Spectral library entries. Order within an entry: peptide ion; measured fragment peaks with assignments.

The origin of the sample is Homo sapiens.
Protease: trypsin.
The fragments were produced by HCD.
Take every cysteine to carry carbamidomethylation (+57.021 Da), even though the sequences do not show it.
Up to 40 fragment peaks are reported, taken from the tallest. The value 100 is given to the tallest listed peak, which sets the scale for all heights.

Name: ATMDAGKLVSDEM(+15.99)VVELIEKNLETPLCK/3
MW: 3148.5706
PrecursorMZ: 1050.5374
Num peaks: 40
104.053 10 immonium M
129.102 31 y1-H2O
147.113 12 y1
173.092 15 b2
286.122 11 b3-H2O
307.143 62 y2
371.175 10 internal-PLC
419.159 23 b4
472.185 10 b5-H2O
490.197 16 b5
517.280 100 y4
547.218 10 b6
609.787 10 b12 2+
618.328 41 y5
675.313 17 b7
683.305 34 b13 2+
729.407 13 y12 2+
732.839 19 b14 2+
747.371 18 y6
782.875 11
788.397 37 b8
846.895 18 b16 2+
860.456 13 y7
887.466 51 b9
911.482 11
974.498 42 b10
1023.526 10
1029.197 62 prec-CH4SO 3+
1044.529 11 prec-H2O 3+
1089.525 11 b11
1102.592 23 y9
1132.062 18 y19 2+
1132.564 27 y19 2+ 13C
1181.596 19 y20 2+
1231.636 34 y10
1238.139 17 y21 2+
1331.198 10
1344.718 25 y11
1457.802 10 y12
1586.848 11 y13
P(correct): 0.99

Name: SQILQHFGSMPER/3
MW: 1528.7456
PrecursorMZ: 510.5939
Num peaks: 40
110.072 25 immonium H
129.056 11
173.076 25
175.120 20 y1
181.063 21
199.073 16 b2-NH3
199.182 15 internal-IL-CO
216.100 100 b2
227.177 9 internal-IL
242.151 9 internal-QI
244.168 10
249.100 13
285.137 9 internal-HF
294.954 7
329.184 9 b3
337.074 11
355.236 8 internal-QIL
379.213 15 internal-LQH
384.191 9 y3-NH3
401.218 28 y3
480.726 58 y8 2+
481.822 19
497.001 11
507.980 12
522.976 7
532.259 8 y4
535.751 25 y9-H2O 2+
536.246 30 y9-NH3 2+
571.385 26
583.779 9
601.298 39 y10 2+
619.288 15 y5
657.841 51 y11 2+
676.315 93 y6
685.430 48
713.356 18 y12-NH3 2+
823.384 96 y7
922.426 40
960.445 49 y8
1088.498 12 y9
P(correct): 0.99